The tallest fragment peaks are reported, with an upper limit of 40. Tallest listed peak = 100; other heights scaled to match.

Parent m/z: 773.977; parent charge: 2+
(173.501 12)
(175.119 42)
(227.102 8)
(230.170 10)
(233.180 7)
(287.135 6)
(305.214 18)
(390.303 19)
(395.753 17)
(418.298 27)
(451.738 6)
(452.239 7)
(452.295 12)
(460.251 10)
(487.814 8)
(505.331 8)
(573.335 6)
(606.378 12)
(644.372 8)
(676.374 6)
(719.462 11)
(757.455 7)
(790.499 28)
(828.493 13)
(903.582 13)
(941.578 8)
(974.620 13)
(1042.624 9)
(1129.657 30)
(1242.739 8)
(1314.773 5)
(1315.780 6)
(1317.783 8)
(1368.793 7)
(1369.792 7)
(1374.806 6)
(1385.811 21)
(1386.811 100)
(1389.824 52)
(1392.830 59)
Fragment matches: 175.12 y1 +R, 460.25 y4 +GVE, 573.34 y5 +L, 644.37 y6 +A, 757.46 y7 +L, 828.49 y8 +A, 941.58 y9 +I, 1042.62 y10 +T, 1129.66 y11 +S, 418.30 b1 +(tmtpro)-L, 505.33 b2 +S, 606.38 b3 +T, 719.46 b4 +I, 790.50 b5 +A, 903.58 b6 +L, 974.62 b7 +A, 287.14 y2-NH3, 390.30 a1, 305.21 cleaved tag
Candidate: (tmtpro)-LSTIALALGVER 99%
Modified residues: a TMTpro tag on the N-terminus | Chemical formula: C63[13C]7H124N16[15N]2O20 | Intensity explained: 43% | Bonds covered: 9 of 11 | Stretches of unproven order: G9-E11

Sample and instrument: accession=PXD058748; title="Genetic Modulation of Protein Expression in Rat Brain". The sample was taken from Rattus norvegicus. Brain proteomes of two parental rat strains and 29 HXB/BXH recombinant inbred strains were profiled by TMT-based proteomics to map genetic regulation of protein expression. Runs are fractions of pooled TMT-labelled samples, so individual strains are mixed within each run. Recorded for this sample: material: whole brain. The peptides result from digestion with trypsin. Mass spectrometer: Orbitrap Fusion. Fragmentation method: HCD.